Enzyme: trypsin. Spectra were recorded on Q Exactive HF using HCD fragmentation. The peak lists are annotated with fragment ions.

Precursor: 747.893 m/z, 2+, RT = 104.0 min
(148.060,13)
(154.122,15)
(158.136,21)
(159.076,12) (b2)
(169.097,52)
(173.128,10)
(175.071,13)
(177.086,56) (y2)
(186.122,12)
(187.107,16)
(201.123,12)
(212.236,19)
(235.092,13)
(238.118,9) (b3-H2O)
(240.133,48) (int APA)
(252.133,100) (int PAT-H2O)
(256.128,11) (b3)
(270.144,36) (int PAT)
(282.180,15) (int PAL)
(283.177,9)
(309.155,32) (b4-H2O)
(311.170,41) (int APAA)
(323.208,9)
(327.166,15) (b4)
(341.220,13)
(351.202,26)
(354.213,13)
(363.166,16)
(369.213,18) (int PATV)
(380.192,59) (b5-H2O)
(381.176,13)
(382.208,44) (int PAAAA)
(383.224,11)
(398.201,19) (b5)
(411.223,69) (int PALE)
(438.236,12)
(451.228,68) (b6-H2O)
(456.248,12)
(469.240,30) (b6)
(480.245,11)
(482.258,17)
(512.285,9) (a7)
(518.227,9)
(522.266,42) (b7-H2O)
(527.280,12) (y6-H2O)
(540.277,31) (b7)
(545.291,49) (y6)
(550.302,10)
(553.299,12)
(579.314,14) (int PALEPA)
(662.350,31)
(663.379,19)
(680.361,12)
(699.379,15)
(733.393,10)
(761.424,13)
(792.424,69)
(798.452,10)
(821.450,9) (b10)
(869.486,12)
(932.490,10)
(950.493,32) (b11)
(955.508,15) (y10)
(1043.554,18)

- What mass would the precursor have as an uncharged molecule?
  Computed: 1493.771 Da. Method: (m/z − 1.00728) × 2.

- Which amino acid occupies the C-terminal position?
  Residue: alanine (A).

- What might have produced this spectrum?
  SAPAAAAPALEPATVSA (confidence 99%)

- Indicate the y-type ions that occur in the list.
  y2, y6 and y10.